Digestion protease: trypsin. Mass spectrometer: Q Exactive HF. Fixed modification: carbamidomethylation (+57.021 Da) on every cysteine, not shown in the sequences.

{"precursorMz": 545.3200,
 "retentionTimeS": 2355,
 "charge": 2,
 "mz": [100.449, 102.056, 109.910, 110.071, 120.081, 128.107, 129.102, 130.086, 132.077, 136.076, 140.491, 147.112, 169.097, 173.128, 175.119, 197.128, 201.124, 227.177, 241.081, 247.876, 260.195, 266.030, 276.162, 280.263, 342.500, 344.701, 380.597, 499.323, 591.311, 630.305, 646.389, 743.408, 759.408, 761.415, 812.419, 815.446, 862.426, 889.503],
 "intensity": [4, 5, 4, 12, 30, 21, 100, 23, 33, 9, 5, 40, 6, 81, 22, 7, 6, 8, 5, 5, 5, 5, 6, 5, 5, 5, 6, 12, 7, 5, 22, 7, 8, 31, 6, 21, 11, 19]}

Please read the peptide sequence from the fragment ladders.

The neutral mass is 1088.625 Da for the 2+ precursor at m/z 545.3200.

Reading the y ions from the C-terminus, with water plus a proton (19.018) as the start:
y1 147.112: +128.094 = K
y2 260.195: +113.083 = L/I
y 499.323: +239.128 = a gap of unknown composition
y 646.389: +147.066 = F
y 761.415: +115.026 = D
y 889.503: +128.088 = K
Final y -> MH+: 200.13 = a gap, perhaps L/I + S, or T + V

b series, N-terminal residue first, counted from a proton (1.007):
b2 201.124: +200.117 = a gap, perhaps L/I + S, or T + V
b 591.311: +390.187 = a gap of unknown composition
b 759.408: +168.097 = a gap, perhaps A + P
MH+ less water exceeds the last b ion by 312.21, corresponding to possibly R + R

Between the cleavages of b 759.408 and y 260.195, by the precursor mass: 71.04 = A

So far the sequence reads <200.117>KDF<168.097>ALK, with masses in place of the unread parts. L = Leu or Ile.

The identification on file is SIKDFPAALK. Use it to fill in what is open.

The gap of 200.117 is SI, calculated 200.116.
The gap of 168.097 is PA, calculated 168.090.
Calculated mass 1088.623 Da; observed 1088.625 Da.

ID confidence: high, 99%
Ions assigned:
129.102  y1-H2O
173.128  a2
147.112  y1
761.415  y7
120.081  imm F
130.086  y1-NH3
646.389  y6
889.503  y8
499.323  y5
759.408  b7
591.311  b5
743.408  y7-H2O
201.124  b2
169.097  int PA
812.419  b8-H2O
260.195  y2